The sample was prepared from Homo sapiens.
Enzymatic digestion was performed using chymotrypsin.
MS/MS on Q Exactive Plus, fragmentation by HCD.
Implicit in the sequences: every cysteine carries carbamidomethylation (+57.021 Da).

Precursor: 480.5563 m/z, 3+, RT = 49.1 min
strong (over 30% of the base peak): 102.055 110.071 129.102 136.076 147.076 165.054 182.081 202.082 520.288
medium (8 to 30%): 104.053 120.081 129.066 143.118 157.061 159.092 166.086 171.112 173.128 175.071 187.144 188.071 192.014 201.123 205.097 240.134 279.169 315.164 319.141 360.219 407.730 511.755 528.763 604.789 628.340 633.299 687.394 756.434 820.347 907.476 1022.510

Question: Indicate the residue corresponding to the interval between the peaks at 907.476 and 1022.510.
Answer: Here the gap is 115.034, a match for aspartate (D) with its residue mass of 115.027.

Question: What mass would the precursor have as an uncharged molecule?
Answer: The m/z less the proton mass (1.00728), all multiplied by 3, is 1438.647 Da.

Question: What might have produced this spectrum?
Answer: SSGGEDGYVRIHY [very strong]

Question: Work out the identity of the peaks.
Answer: y1 (182.081), y2 (319.141), y5 (687.394), y7 (907.476), y8 (1022.510), y8++ (511.755), y10++ (604.789), y11++ (633.299), b2 (175.071), b2-H2O (157.061), a2 (147.076), internal-SGG (202.082), Imm-E (102.055), Imm-H (110.071), Imm-Y (136.076)

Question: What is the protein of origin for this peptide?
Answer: Eukaryotic translation initiation factor 3 subunit I (EIF3I, Q13347), residues 301 to 313.

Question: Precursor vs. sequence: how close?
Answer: Calculated m/z: 480.5565; error: -0.4 ppm.

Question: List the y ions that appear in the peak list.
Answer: y1, y2, y5, y7, y8, y10 and y11.